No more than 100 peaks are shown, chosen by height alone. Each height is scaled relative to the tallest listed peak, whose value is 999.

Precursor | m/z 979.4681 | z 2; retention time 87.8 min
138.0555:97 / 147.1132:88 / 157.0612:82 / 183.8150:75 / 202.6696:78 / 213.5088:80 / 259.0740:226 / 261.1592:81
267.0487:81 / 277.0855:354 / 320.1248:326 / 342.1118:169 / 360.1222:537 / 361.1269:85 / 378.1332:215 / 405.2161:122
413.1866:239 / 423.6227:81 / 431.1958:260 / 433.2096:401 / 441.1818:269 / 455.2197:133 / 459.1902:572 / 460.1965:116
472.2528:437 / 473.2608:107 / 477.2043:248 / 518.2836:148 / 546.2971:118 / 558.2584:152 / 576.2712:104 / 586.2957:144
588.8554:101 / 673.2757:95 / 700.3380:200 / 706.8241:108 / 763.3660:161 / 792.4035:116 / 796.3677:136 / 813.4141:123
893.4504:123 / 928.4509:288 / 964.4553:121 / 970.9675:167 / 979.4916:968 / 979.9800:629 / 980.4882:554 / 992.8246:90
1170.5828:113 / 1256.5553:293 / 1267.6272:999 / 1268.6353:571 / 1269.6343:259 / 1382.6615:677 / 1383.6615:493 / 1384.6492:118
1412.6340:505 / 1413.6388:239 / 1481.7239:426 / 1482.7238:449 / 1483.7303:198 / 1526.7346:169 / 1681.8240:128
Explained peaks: y1 (147.1132), b2-H2O (259.0740), y2 (261.1592), b2 (277.0855), b3-H2O (360.1222), b3-H2O M+1 (361.1269), b3 (378.1332), b4-H2O (459.1902), b4-H2O M+1 (460.1965), y4 (472.2528), y4 M+1 (473.2608), b4 (477.2043), b5-H2O (558.2584), b5 (576.2712), y5 (586.2957), y6 (700.3380), y7 (813.4141), y8 (928.4509), y10 (1170.5828), y11 (1267.6272), y11 M+1 (1268.6353), y11 M+2 (1269.6343), y12 (1382.6615), y12 M+1 (1383.6615), y13 (1481.7239), y13 M+1 (1482.7238), y13 M+2 (1483.7303)
Proposed sequence: EM(+15.99)TVVDPLEDINNPNNK
Confidence: 0.99
Formula: C81H132N22O32S; Calculated monoisotopic mass: 1956.9099 Da; Intensity explained: 52%; Bond coverage: 13 of 16; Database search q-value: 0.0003; Protein match: Ribosome biogenesis protein YTM1 (YTM1, Q12024); Measured neutral mass: 1956.922 Da; Order not fixed by the main ion series: E1-M2, L8-E9, P14-N15

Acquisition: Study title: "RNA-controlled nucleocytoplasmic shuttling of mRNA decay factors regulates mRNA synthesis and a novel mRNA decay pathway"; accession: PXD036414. The analysed material came from Saccharomyces cerevisiae. Experimental condition: treatment: anti-FLAG pull-down (bait Xrn1-FLAG); extract: SDS-PAGE in-gel tryptic digest. Proteolysis: trypsin. Setup: Q Exactive, HCD.